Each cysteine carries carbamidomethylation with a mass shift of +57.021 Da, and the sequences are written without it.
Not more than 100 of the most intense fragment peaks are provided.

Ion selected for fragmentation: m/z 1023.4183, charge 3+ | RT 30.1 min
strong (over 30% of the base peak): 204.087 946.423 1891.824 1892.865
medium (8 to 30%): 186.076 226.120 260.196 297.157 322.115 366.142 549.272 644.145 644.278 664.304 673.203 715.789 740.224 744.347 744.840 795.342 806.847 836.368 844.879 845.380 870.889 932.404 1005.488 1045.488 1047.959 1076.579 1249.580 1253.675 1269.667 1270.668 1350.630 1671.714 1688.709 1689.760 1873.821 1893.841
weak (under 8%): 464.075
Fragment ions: 260.196 [y2], 549.272 [y4], 664.304 [y5], 795.342 [y6], 932.404 [y7], 1045.488 [y8], 1249.580 [y10], 1350.630 [y11], 744.347 [y12^2+], 644.278 [b6], 322.115 [b3-NH3], 186.076 [HexNAc-H2O], 204.087 [HexNAc], 366.142 [HexHexNAc], 844.879 [Y0^2+], 946.423 [Y1^2+], 1047.959 [Y2^2+], 845.380 [Y0^2+ iso1]
Peptide matches:
- SN[Glycan:HexNAc2Hex6]HTGFLHMDCEIK at M+1 (0.90)
Calculated mass: 3066.2204 Da
From protein: Inactive rhomboid protein 2 (RHBDF2, Q6PJF5)
Measured neutral mass: 3067.233 Da (M+1 peak)
Order taken from the database: S1-N2, G5-F6, C11-E12, I13-K14

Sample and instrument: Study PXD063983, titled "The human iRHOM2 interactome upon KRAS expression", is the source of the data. The material is from Homo sapiens. Recorded for this sample: material: cells (anti-HA immunoprecipitate); genotype: HA-iRhom2 wild type; treatment: GFP control; medium: DMEM high glucose with 10% FBS; extract: anti-HA pull-down, on-bead tryptic digest. For digestion, trypsin was used. Instrument: Q Exactive, HCD.